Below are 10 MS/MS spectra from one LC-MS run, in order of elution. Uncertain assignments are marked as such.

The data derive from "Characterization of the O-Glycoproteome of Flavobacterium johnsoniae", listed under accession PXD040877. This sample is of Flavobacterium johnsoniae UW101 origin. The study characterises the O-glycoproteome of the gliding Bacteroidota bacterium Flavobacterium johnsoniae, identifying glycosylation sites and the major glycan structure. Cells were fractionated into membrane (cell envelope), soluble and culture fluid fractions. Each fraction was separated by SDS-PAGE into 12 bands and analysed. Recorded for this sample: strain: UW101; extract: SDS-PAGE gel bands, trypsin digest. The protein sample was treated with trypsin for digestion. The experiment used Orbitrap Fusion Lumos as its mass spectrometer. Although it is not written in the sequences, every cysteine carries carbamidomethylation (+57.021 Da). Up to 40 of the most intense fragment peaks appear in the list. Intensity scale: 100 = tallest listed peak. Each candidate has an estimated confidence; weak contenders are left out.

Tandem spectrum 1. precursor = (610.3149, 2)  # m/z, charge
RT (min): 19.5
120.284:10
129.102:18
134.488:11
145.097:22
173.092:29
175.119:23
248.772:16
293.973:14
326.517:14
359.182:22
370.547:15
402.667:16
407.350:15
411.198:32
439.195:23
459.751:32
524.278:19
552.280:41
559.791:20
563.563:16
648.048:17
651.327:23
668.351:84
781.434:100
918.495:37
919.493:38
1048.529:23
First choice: TAEHLYKW(+15.99)R
Certainty: 70%
Lower-ranked matches: anything else - 30%
Peak labels: 175.119: y1 +R, 668.351: y4 +YKW(+15.99), 781.434: y5 +L, 918.495: y6 +H, 459.751: y6++, 524.278: y7++ +E, 559.791: y8++ +A, 173.092: b2 +TA, 439.195: b4 +EH, 552.280: b5 +L, 359.182: y2-H2O, 651.327: y4-NH3, 145.097: a2, 411.198: a4, 919.493: y6 isotope

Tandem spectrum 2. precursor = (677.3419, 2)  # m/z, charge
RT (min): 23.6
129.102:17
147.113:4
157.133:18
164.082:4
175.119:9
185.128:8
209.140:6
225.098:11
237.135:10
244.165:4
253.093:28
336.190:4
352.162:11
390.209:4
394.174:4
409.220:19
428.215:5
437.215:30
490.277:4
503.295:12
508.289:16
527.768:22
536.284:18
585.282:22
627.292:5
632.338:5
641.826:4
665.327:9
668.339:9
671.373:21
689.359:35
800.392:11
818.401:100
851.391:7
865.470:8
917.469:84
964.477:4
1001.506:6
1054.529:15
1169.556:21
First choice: AIDHVEGELTNR
Certainty: 99%
Lower-ranked matches: -
PTMs: none
Matched intensity: 86%
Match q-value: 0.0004
Residues the ladder does not order: T10-N11
Peak labels: 175.119: y1 +R, 390.209: y3 +TN, 503.295: y4 +L, 632.338: y5 +E, 689.359: y6 +G, 818.401: y7 +E, 917.469: y8 +V, 1054.529: y9 +H, 527.768: y9++, 1169.556: y10 +D, 585.282: y10++, 641.826: y11++ +I, 185.128: b2 +AI, 437.215: b4 +DH, 536.284: b5 +V, 665.327: b6 +E, 851.391: b8 +GE, 964.477: b9 +L, 800.392: y7-H2O, 157.133: a2, 409.220: a4, 508.289: a5, 668.339: precursor-H2O++, 209.140: int HV-CO, 225.098: int DH-CO, 237.135: int HV, 253.093: int DH, 352.162: int DHV

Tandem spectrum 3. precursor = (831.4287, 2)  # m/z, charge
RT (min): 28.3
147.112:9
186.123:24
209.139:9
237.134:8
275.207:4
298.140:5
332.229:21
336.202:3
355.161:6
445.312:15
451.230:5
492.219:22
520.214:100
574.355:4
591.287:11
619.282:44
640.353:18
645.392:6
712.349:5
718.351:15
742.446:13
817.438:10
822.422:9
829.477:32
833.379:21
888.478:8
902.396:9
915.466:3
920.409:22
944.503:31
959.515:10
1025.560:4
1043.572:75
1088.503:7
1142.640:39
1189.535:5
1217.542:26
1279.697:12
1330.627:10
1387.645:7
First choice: DN(-17.03)GIHVVDSPAEIGKK
Certainty: 70%
Lower-ranked matches: anything else - 30%
Peak labels: 147.112: y1 +K, 275.207: y2 +K, 332.229: y3 +G, 445.312: y4 +I, 574.355: y5 +E, 645.392: y6 +A, 742.446: y7 +P, 829.477: y8 +S, 944.503: y9 +D, 1043.572: y10 +V, 1142.640: y11 +V, 1279.697: y12 +H, 640.353: y12++, 520.214: b5, 619.282: b6 +V, 718.351: b7 +V, 833.379: b8 +D, 920.409: b9 +S, 1088.503: b11 +PA, 1217.542: b12 +E, 1330.627: b13 +I, 1387.645: b14 +G, 1025.560: y10-H2O, 902.396: b9-H2O, 492.219: a5, 591.287: a6, 822.422: precursor-H2O++, 186.123: int GK, 209.139: int HV-CO, 237.134: int HV, 298.140: int PAE, 336.202: int HVV, 451.230: int HVVD

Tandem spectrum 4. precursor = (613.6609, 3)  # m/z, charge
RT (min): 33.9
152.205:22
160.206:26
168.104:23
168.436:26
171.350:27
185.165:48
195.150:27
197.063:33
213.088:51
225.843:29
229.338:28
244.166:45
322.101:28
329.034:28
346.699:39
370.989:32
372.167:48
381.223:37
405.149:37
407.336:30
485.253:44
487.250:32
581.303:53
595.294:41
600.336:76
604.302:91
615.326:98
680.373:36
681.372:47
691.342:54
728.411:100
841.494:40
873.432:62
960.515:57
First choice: VIKYN(+0.98)DTYIISFHPK
Certainty: 80%
Lower-ranked matches: anything else - 20%
Peak labels: 244.166: y2 +PK, 381.223: y3 +H, 615.326: y5 +SF, 728.411: y6 +I, 841.494: y7 +I, 195.150: b2-H2O, 185.165: a2, 372.167: int SFH, 485.253: int ISFH

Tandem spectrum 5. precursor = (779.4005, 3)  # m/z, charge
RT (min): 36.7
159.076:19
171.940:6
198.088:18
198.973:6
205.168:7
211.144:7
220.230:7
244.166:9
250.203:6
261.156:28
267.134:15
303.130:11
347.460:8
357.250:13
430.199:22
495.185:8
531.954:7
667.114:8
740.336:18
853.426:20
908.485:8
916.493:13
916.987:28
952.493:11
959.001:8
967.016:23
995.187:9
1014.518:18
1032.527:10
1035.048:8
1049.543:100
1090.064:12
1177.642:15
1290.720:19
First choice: ASGSTTGANGEILKPVIFNW(+31.99)NK
Certainty: 85%
Lower-ranked matches: anything else - 15%
PTMs: dioxidation on W20
Matched intensity: 58%
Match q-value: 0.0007
Residues the ladder does not order: A1-S2, G3-S4, G7-I12, F18-W20, N21-K22
Peak labels: 261.156: y2 +NK, 740.336: y5 +FNW(+31.99), 853.426: y6 +I, 952.493: y7 +V, 1049.543: y8 +P, 1177.642: y9 +K, 1290.720: y10 +L, 916.493: y16++, 967.016: y17++ +T, 159.076: b2 +AS, 303.130: b4 +GS, 1032.527: y8-NH3, 198.088: b3-H2O

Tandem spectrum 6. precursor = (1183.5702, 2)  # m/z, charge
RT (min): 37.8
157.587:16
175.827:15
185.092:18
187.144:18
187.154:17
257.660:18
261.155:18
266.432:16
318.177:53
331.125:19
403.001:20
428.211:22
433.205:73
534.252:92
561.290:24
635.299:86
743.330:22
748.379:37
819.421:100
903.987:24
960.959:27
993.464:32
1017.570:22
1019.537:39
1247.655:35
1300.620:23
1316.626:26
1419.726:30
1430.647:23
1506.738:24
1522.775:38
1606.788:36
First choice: GTSATDNITSGNDLSIALTTN(+0.98)GNK
Certainty: 90%
Lower-ranked matches: -
PTMs: deamidation on N21
Matched intensity: 56%
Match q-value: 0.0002
Residues the ladder does not order: G1-I8, T9-N12, D13-L14, S15-I16, N23-K24
Peak labels: 261.155: y2 +NK, 318.177: y3 +G, 433.205: y4 +N(+0.98), 534.252: y5 +T, 635.299: y6 +T, 748.379: y7 +L, 819.421: y8 +A, 1019.537: y10 +SI, 1247.655: y12 +DL, 1606.788: y16, 331.125: int TDN

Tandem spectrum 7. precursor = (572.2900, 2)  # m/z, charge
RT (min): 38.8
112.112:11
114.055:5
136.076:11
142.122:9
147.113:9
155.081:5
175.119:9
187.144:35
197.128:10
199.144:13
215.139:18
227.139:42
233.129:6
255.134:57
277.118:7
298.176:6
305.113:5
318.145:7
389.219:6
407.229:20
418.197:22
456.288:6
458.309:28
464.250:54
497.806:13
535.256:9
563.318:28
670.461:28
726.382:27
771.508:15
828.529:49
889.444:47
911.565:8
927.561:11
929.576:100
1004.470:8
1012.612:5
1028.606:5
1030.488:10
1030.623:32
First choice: (+26.02)-IDYYVGPYK
Certainty: 85%
Lower-ranked matches: anything else - 15%
PTMs: an acetaldehyde adduct on the N-terminus
Matched intensity: 44%
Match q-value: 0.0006
Residues the ladder does not order: P7-Y8
Peak labels: 147.113: y1 +K, 407.229: y3 +PY, 464.250: y4 +G, 563.318: y5 +V, 726.382: y6 +Y, 889.444: y7 +Y, 1004.470: y8 +D, 255.134: b2 +(+26.02)-ID, 418.197: b3 +Y, 389.219: y3-H2O, 112.112: a1, 227.139: a2, 155.081: int GP, 318.145: int GPY, 136.076: imm(Y)

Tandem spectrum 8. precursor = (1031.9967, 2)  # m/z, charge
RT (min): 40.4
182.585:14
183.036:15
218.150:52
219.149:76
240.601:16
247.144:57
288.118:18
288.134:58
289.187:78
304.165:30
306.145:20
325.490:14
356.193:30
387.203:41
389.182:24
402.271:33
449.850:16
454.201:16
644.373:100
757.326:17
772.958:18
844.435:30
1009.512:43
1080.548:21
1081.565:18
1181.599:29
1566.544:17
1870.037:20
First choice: VFGTFTNDTAFW(+31.99)NQIAAK
Certainty: 90%
Lower-ranked matches: -
PTMs: dioxidation on W12
Matched intensity: 74%
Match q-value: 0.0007
Residues the ladder does not order: V1-F2, T4-D8, F11-W12, N13-Q14, A17-K18
Peak labels: 218.150: y2 +AK, 289.187: y3 +A, 402.271: y4 +I, 644.373: y6 +NQ, 1009.512: y8 +FW(+31.99), 1080.548: y9 +A, 1181.599: y10 +T, 247.144: b2 +VF, 304.165: b3 +G, 387.203: b4-H2O, 219.149: a2, 288.118: int DTA, 288.134: int FGT-H2O, 306.145: int FGT, 356.193: int NQI

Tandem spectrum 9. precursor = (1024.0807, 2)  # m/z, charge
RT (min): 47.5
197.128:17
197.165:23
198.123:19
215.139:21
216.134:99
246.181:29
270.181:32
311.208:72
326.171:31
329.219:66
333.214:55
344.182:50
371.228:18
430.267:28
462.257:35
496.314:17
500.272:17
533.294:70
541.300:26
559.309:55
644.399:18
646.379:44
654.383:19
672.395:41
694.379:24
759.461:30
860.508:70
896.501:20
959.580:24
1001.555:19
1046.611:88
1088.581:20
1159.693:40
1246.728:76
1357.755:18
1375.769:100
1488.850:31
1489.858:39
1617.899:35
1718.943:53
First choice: SKLTEIESLSVTLLAESVK
Certainty: 99%
Lower-ranked matches: -
PTMs: none
Matched intensity: 91%
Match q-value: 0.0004
Residues the ladder does not order: S1-K2, V18-K19
Peak labels: 246.181: y2 +VK, 333.214: y3 +S, 462.257: y4 +E, 533.294: y5 +A, 646.379: y6 +L, 759.461: y7 +L, 860.508: y8 +T, 959.580: y9 +V, 1046.611: y10 +S, 1159.693: y11 +L, 1246.728: y12 +S, 1375.769: y13 +E, 1488.850: y14 +I, 1617.899: y15 +E, 1718.943: y16 +T, 216.134: b2 +SK, 329.219: b3 +L, 430.267: b4 +T, 559.309: b5 +E, 672.395: b6 +I, 1001.555: b9 +ESL, 1088.581: b10 +S, 1357.755: y13-H2O, 198.123: b2-H2O, 311.208: b3-H2O, 541.300: b5-H2O, 654.383: b6-H2O, 644.399: a6, 197.128: int LT-H2O, 215.139: int LT, 326.171: int LTE-H2O, 344.182: int LTE, 1489.858: y14 isotope

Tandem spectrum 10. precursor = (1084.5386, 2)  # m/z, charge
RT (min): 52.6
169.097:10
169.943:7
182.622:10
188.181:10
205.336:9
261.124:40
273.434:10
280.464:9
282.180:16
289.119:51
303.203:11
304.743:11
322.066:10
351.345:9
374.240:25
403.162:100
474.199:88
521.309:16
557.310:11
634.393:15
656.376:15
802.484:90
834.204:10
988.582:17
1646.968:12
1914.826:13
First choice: (+26.02)-DFNALNSDYNSVPALFAGVK
Certainty: 40%
Lower-ranked matches: anything else - 60%
Peak labels: 303.203: y3 +GVK, 374.240: y4 +A, 521.309: y5 +F, 634.393: y6 +L, 802.484: y8 +PA, 988.582: y10 +SV, 289.119: b2 +(+26.02)-DF, 403.162: b3 +N, 474.199: b4 +A, 261.124: a2, 169.097: int PA, 282.180: int PAL, 557.310: int PALFAG